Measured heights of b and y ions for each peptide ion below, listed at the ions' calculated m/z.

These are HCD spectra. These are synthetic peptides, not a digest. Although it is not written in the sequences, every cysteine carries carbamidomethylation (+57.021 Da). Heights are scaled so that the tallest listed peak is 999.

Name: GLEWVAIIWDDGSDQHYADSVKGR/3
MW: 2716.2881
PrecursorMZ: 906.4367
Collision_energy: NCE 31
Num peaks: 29
171.11 400 b2
175.12 270 y1
232.14 170 y2
300.16 370 b3
360.24 200 y3
486.23 320 b4
546.34 420 y5
585.30 150 b5
638.31 90 y11++
656.34 210 b6
661.36 200 y6
681.82 90 y12++
710.33 519 y13++
732.40 350 y7
767.85 410 y14++
769.42 210 b7
825.36 450 y15++
895.46 410 y8
918.40 999 y16++
974.94 839 y17++
1031.48 320 y18++
1032.52 410 y9
1067.00 689 y19++
1116.54 420 y20++
1160.58 250 y10
1275.61 120 y11
1419.66 270 y13
1534.69 130 y14
1649.71 220 y15

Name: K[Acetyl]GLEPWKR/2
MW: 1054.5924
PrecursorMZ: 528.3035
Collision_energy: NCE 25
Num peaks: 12
175.12 300 y1
228.13 260 b2
303.21 40 y2
341.22 420 b3
414.74 40 y6++
443.25 80 y7++
470.26 460 b4
586.35 999 y4
715.39 400 y5
828.47 270 y6
881.49 80 b7
885.49 330 y7

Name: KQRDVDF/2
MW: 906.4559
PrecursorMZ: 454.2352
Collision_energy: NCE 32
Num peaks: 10
166.09 759 y1
264.65 210 b4++
281.11 340 y2
314.18 100 b5++
371.70 519 b6++
528.29 380 b4
627.36 160 b5
651.31 290 y5
742.38 529 b6
779.37 999 y6

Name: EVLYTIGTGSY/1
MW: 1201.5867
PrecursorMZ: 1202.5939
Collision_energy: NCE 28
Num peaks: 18
182.08 71 y1
229.12 357 b2
269.11 89 y2
326.13 89 y3
342.20 999 b3
427.18 178 y4
484.20 535 y5
505.27 410 b4
597.29 856 y6
606.31 820 b5
698.34 464 y7
719.40 250 b6
776.42 143 b7
861.40 161 y8
877.47 71 b8
934.49 36 b9
974.48 54 y9
1021.52 36 b10

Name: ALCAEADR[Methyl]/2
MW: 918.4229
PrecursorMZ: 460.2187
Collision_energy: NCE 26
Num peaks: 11
185.13 260 b2
189.13 100 y1
304.16 40 y2
345.16 190 b3
368.16 799 y6++
375.20 220 y3
416.20 20 b4
424.70 110 y7++
504.24 430 y4
575.28 749 y5
735.31 999 y6

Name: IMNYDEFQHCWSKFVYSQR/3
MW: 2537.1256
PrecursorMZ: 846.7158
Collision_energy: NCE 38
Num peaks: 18
175.12 470 y1
245.13 490 b2
303.18 70 y2
359.17 250 b3
390.21 509 y3
553.27 809 y4
652.34 599 y5
680.83 150 y10++
749.36 310 y11++
799.41 999 y6
886.92 170 y13++
927.50 350 y7
1008.95 140 y15++
1014.54 769 y8
1147.51 170 y17++
1200.62 829 y9
1360.65 769 y10
1497.71 360 y11

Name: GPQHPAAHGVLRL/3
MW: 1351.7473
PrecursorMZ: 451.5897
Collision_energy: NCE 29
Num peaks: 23
132.10 90 y1
155.08 150 b2
283.14 70 b3
288.20 70 y2
347.72 330 y6++
383.24 140 y7++
398.70 130 b8++
401.29 100 y3
418.76 100 y8++
420.20 160 b4
427.21 60 b9++
467.29 999 y9++
500.36 80 y4
535.81 370 y10++
557.38 659 y5
588.29 20 b6
599.84 70 y11++
648.37 20 y12++
659.33 160 b7
694.44 140 y6
765.47 90 y7
836.51 100 y8
933.56 220 y9

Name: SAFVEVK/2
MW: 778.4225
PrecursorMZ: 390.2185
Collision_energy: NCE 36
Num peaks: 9
147.11 659 y1
159.08 480 b2
246.18 999 y2
306.14 60 b3
311.18 10 y5++
375.22 300 y3
474.29 490 y4
621.36 320 y5
692.40 40 y6

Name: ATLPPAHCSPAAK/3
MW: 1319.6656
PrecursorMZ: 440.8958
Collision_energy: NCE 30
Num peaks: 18
145.10 100 y3++
147.11 90 y1
173.09 100 b2
218.15 40 y2
385.68 70 y7++
386.24 40 y4
421.20 20 y8++
469.73 290 y9++
473.27 20 y5
518.26 999 y10++
552.27 40 b11++
574.80 50 y11++
625.32 20 y12++
633.30 60 y6
770.36 40 y7
841.40 40 y8
938.45 180 y9
1035.50 20 y10